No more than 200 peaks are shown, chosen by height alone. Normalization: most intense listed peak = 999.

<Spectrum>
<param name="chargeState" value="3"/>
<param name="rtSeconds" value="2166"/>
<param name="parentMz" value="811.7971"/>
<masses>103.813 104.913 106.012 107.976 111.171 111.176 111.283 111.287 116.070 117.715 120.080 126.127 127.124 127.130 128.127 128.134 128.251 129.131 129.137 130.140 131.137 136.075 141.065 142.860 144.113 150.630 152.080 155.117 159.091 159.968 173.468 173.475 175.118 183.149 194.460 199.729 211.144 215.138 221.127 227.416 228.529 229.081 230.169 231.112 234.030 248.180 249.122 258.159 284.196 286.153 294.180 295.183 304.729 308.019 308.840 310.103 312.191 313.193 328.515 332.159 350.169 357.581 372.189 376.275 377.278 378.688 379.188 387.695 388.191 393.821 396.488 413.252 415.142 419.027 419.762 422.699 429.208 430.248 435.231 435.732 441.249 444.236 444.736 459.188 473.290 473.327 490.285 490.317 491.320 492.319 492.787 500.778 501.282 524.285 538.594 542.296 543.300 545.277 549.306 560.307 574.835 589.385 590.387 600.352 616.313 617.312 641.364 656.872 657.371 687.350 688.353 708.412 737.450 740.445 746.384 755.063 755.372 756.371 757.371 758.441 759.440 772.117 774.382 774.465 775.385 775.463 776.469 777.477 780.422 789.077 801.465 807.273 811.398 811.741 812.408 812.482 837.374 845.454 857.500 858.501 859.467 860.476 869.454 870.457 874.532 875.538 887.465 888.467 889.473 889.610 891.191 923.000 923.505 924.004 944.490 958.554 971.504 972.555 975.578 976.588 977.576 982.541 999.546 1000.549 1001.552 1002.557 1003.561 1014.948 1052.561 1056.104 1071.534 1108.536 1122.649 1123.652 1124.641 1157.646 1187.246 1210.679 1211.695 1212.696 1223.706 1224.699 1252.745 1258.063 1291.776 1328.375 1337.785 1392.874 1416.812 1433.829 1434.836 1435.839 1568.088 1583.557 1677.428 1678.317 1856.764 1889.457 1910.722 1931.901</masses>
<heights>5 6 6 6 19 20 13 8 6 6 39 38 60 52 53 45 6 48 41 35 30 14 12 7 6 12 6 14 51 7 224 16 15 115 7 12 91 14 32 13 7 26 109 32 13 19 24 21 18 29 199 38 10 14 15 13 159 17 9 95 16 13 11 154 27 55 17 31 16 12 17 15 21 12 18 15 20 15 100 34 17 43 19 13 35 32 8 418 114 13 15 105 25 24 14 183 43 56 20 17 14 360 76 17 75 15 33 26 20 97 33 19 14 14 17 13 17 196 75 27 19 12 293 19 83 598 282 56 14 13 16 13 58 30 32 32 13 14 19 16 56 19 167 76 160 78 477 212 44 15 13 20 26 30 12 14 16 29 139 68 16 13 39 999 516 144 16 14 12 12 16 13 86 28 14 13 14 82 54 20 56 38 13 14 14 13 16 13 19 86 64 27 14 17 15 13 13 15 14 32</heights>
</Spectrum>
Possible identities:
  (tmt)-AEDAASLLPITFTVWVNK(tmt) (confidence 99%)
Modified residues: a TMT 6/10/11-plex tag on the N-terminus and a TMT 6/10/11-plex tag on K18 | Mass error: -1.1 ppm | Explained intensity: 76% | From protein: Coatomer subunit delta (CTHT_0026330, G0S6I4) | Location: 372-389 | Stretches of unproven order: A1-E2, P9-I10
Peaks accounted for:
120.080: imm. F
126.127: reporter ion
127.124: reporter ion
127.130: reporter ion
128.127: reporter ion
128.134: reporter ion
129.131: reporter ion
129.137: reporter ion
130.140: reporter ion
131.137: reporter ion
159.091: imm. W
183.149: int. LP-28
211.144: int. LP
215.138: int. IT
221.127: int. TF-28
230.169: intact tag
231.112: int. TF-18
249.122: int. TF
258.159: int. VW-28
286.153: int. VW
294.180: int. PIT-18
295.183: int. PIT-18+i
312.191: int. PIT
313.193: int. PIT+i
332.159: int. TFT-18
350.169: int. TFT
376.275: y1
377.278: y1+i
430.248: b2
473.290: y2-17
490.317: y2
491.320: y2+i
492.319: y2+2i
545.277: b3
560.307: int. PITFT
589.385: y3
590.387: y3+i
616.313: b4
617.312: b4+i
687.350: b5
688.353: b5+i
708.412: y10-18(2+)
746.384: a6
756.371: b6-18
757.371: b6-18+i
758.441: y4-17
759.440: y4-17+i
774.382: b6
775.385: b6+i
775.463: y4
776.469: y4+i
777.477: y4+2i
857.500: y5-17
858.501: y5-17+i
859.467: a7
860.476: a7+i
869.454: b7-18
870.457: b7-18+i
874.532: y5
875.538: y5+i
887.465: b7
888.467: b7+i
889.473: b7+2i
958.554: y6-17
972.555: a8
975.578: y6
976.588: y6+i
982.541: b8-18
1000.549: b8
1001.552: b8+i
1002.557: b8+2i
1003.561: b8+3i
1122.649: y7
1123.652: y7+i
1210.679: b10
1223.706: y8
1224.699: y8+i
1416.812: y10-17
1433.829: y10
1434.836: y10+i
1435.839: y10+2i

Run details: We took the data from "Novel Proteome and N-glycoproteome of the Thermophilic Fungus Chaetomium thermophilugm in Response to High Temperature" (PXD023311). The sample was taken from Thermochaetoides thermophila. Sample details: strain: CGMCC 3.17990; material: mycelium; medium: CCM medium; time: 3 days growth; temperature: 30, 50 and 55 °C mixed in one TMT set; fraction: 1. The peptides result from digestion with trypsin. Setup: Q Exactive Plus, HCD.